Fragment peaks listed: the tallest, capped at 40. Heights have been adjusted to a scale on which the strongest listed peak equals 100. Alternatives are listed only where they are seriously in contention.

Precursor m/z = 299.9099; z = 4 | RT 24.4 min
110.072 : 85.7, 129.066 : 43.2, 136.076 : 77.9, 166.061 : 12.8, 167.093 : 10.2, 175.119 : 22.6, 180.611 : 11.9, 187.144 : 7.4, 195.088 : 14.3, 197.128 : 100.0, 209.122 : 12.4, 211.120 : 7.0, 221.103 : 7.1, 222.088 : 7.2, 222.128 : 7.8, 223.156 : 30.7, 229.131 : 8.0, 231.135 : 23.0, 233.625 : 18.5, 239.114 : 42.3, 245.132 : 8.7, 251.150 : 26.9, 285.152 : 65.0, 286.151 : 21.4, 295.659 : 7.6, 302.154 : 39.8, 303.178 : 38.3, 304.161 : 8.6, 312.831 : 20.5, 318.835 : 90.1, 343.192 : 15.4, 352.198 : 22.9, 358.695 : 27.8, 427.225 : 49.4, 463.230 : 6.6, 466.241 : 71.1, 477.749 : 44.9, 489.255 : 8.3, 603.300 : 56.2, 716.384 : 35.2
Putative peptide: EITHIHYQR, 0.99
Modifications: none
Formula: C53H81N17O15
Precursor error: +0.6 ppm
Explained intensity: 74%
Backbone bonds with an ion: 7 of 8
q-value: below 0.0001
Source protein: Contactin-1 (Cntn1, P12960)
Position in protein: 552-560
Organism: Mus musculus
Observed mass: 1195.610 Da
Identified fragments:
* 110.072 = immonium H
* 136.076 = immonium Y
* 175.119 = y1
* 211.120 = internal TH-CO
* 221.103 = internal TH-H2O
* 223.156 = internal HI-CO
* 233.625 = y3 2+
* 239.114 = internal TH
* 251.150 = internal HI
* 285.152 = y6 3+
* 286.151 = y2-NH3
* 302.154 = y4 2+
* 303.178 = y2
* 318.835 = y7 3+
* 352.198 = internal ITH
* 358.695 = y5 2+
* 427.225 = y6 2+
* 463.230 = b4-H2O
* 466.241 = y3
* 477.749 = y7 2+
* 489.255 = internal THIH
* 603.300 = y4
* 716.384 = y5

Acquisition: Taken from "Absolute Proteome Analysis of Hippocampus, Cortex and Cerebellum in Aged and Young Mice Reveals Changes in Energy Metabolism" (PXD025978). The material is from Mus musculus. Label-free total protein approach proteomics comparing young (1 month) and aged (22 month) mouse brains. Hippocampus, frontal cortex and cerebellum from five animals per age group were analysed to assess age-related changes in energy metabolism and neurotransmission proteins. Sample conditions: strain: C57BL/10J; extract: SDS lysate, MED FASP LysC and trypsin digest. The peptides result from digestion with trypsin. Setup: Q Exactive HF, HCD.